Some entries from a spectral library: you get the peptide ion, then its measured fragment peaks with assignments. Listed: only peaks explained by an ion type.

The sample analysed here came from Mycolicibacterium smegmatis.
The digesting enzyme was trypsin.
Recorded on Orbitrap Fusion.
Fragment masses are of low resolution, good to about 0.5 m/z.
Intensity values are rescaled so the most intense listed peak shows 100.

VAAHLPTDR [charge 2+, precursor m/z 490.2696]
143.11	26	a2
171.14	39	b2
175.09	65	y1
214.13	17	a3
369.76	72	y6++
379.21	38	b4
405.45	39	y7++
440.77	32	y8++
464.31	29	a5
492.27	24	b5
601.40	100	y5
602.34	24	y5 isotope
738.44	29	y6
809.51	31	y7
Conf.: 99%

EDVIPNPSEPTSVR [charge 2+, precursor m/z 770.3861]
175.14	18	y1
227.14	8	b2-H2O
245.09	30	b2
316.06	7	a3
326.17	11	b3-H2O
344.19	46	b3
429.24	6	a4
436.76	14	y8++
542.40	19	y10++ or y5-NH3
559.40	17	y5
560.33	5	y5 isotope
872.45	39	y8
873.47	10	y8 isotope
986.57	6	y9
1083.55	100	y10
1084.60	29	y10 isotope
Conf.: 99%

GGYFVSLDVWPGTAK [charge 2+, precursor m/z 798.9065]
120.22	20	immonium F
129.05	13	y1-H2O
136.08	73	immonium Y
159.13	14	immonium W
201.18	11	y2-NH3
278.21	34	b3
397.19	22	a4
425.21	12	b4
455.29	16	y5-H2O
473.26	100	y5
474.27	19	y5 isotope
496.34	9	a5
659.42	18	y6
660.35	10	y6 isotope
758.38	11	y7
873.39	11	y8
1073.59	18	y10
Conf.: 99%

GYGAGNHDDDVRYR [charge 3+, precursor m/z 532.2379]
136.15	62	immonium Y
175.13	9	y1
193.08	82	a2
221.11	19	b2
278.15	15	b3
297.30	100	y4++
338.20	7	y2
412.37	10	y6++
469.94	10	y7++
477.19	6	y3-NH3
538.45	12	y8++
576.37	8	y4-NH3
593.52	15	y4
594.50	6	y4 isotope
624.02	39	y10++
659.58	18	y11++
678.93	7	y12-H2O++
688.05	83	y12++
708.41	9	y5
806.47	6	y6-NH3
823.48	6	y6
921.45	5	y7-NH3
Conf.: 99%